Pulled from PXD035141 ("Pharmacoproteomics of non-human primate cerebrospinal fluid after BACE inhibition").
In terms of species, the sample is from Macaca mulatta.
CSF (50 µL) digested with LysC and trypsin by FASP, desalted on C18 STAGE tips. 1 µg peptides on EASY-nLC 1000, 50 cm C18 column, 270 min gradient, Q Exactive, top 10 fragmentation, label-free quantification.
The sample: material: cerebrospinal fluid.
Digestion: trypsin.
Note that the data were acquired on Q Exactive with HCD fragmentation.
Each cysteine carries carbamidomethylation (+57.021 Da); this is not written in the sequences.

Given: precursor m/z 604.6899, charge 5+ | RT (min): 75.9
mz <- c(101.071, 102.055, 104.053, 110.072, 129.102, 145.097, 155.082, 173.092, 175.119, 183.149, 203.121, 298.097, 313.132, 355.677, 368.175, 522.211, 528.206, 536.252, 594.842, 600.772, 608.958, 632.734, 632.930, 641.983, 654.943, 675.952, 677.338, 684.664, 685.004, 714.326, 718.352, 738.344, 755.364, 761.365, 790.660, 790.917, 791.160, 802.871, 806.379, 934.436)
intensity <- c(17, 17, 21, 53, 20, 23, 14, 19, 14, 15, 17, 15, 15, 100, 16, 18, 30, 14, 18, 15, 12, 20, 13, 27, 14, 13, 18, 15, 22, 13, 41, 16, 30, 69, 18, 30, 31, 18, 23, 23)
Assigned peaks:
immonium Q 101.071
immonium E 102.055
immonium M 104.053
immonium H 110.072
y1 175.119
a2 203.121
int. HC 298.097
b5++ 313.132
b3 368.175
b4 528.206
y8++ 536.252
y9++ 600.772
y14+++ 608.958
y15+++ 641.983
y5 677.338
y16+++ 684.664
y16+++ M+1 685.004
y17+++ 718.352
b6 738.344
y18+++ 761.365
y6 806.379
y7 934.436
Best hit: MVHCPIETQVLREPEEHQETQCIR
Confidence: almost certain, 99%
Modifications: only the fixed ones; Molecular formula: C125H203N39O42S3; Theoretical neutral mass: 3018.4110 Da; Share of listed intensity explained: 54%; Bonds covered: 14 of 23; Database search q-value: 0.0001; Observed mass: 3018.413 Da; Order not shown by the fragments: M1-H3, L11-E15, T20-I23